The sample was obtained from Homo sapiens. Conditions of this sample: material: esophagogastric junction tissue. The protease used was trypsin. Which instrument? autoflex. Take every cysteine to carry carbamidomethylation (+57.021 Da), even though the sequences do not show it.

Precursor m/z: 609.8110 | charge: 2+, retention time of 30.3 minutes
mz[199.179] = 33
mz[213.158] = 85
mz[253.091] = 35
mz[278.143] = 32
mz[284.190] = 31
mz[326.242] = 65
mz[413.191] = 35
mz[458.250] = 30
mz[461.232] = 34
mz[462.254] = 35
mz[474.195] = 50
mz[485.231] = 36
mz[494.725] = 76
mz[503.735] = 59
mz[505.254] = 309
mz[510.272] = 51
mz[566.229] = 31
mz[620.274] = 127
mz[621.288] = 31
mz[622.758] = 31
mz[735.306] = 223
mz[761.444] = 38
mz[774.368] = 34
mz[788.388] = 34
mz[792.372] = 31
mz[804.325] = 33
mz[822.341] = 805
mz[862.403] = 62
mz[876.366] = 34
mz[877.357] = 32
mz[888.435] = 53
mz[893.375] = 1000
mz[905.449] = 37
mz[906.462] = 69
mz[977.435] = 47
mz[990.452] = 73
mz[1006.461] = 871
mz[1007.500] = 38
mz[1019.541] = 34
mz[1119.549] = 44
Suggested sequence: VILASDDGCIR - 99%
Monoisotopic mass: 1217.6074 Da; Error: +0.0 ppm; Share of listed intensity explained: 77%; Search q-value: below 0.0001; Protein: WD repeat-containing protein 11 (WDR11, Q9BZH6); Location: 809-819; Neutral mass: 1217.607 Da
Peak labels:
| m/z | ion |
|---|---|
| 505.25 | y(4)+ |
| 620.27 | y(5)+ |
| 735.31 | y(6)+ |
| 822.34 | y(7)+ |
| 893.38 | y(8)+ |
| 1006.46 | y(9)+ |
| 503.74 | y(9)++ |
| 1119.55 | y(10)+ |
| 213.16 | b(2)+ |
| 326.24 | b(3)+ |
| 804.33 | y(7)-H2O+ |
| 494.73 | y(9)-H2O++ |